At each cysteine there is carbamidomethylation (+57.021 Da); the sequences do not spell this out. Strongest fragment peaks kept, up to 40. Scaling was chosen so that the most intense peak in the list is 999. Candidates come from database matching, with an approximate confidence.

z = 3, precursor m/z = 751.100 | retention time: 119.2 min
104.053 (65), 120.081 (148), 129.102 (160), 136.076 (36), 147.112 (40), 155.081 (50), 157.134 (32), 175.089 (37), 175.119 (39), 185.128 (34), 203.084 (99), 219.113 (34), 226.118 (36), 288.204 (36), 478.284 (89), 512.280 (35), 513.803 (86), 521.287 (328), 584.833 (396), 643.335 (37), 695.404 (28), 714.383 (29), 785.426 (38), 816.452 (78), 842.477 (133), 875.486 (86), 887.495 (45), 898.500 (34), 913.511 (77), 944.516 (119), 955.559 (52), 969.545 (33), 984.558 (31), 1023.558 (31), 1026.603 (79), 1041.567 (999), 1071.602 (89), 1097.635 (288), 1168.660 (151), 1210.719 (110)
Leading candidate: ALKPDGLFLAAIPGAGTLQELR, secure
Modifications: none | Chemical formula: C103H171N27O29 | Calculated mass: 2250.2736 Da | Matched intensity: 66% | Bonds covered: 12 of 21 | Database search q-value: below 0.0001 | Measured neutral mass: 2250.278 Da | Order not shown by the fragments: A1-L2, K3-L7, G16-E20
Peaks accounted for:
120.081,imm(F)
155.081,int(PG)
157.134,a2
175.119,y1
185.128,b2
226.118,int(PGA)
288.204,y2
478.284,b9++
512.280,y10-H2O++
513.803,b10++
521.287,y10++
695.404,b7
816.452,y7
842.477,b8
887.495,y8
944.516,y9
955.559,b9
1023.558,y10-H2O
1026.603,b10
1041.567,y10
1097.635,b11
1210.719,b12

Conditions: Enzyme: trypsin. Data were collected with HCD fragmentation on Orbitrap Exploris 480.